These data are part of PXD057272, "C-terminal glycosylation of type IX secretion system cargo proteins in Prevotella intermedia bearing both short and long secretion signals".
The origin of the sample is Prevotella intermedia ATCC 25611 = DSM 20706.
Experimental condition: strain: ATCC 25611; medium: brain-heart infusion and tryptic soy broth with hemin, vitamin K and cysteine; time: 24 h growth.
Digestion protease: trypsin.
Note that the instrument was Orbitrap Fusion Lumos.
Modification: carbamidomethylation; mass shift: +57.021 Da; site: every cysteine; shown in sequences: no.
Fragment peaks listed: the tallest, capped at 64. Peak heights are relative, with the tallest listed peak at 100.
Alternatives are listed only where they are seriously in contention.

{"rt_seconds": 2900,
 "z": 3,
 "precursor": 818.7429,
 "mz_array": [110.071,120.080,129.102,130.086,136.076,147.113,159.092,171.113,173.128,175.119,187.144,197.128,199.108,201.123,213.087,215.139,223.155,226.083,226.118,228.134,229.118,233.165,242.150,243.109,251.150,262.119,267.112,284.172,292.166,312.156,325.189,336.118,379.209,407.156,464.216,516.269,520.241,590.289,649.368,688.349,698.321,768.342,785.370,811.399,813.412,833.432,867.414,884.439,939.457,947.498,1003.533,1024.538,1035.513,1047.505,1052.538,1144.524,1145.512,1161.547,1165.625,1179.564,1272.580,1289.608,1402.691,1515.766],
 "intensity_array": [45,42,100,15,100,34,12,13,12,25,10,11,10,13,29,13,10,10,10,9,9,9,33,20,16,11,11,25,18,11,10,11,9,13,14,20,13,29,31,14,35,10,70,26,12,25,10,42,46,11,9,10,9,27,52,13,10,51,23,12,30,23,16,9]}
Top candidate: YKGDYALQLLQNYVSNNWHK
Match confidence: confident, 99%
Not ruled out: nothing close
Intensity explained: 66%
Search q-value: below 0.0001
Residues the ladder does not order: Y1-K2, G3-D4, Y5-A6, S15-W18
Ion assignments: [(110.071, "Imm-H"), (129.102, "y1-H2O"), (130.086, "y1-NH3"), (136.076, "Imm-Y"), (147.113, "y1"), (159.092, "Imm-W"), (242.150, "int LQ"), (243.109, "int QN"), (284.172, "y2"), (292.166, "b2"), (336.118, "int GDY"), (407.156, "int GDYA"), (464.216, "b4"), (698.321, "b6"), (768.342, "y6-NH3"), (785.370, "y6"), (811.399, "b7"), (813.412, "y13-H2O++"), (867.414, "y7-NH3"), (884.439, "y7"), (939.457, "b8"), (1035.513, "b9-NH3"), (1047.505, "y8"), (1052.538, "b9"), (1144.524, "y9-NH3"), (1161.547, "y9"), (1165.625, "b10"), (1272.580, "y10-NH3"), (1289.608, "y10"), (1402.691, "y11"), (1515.766, "y12")]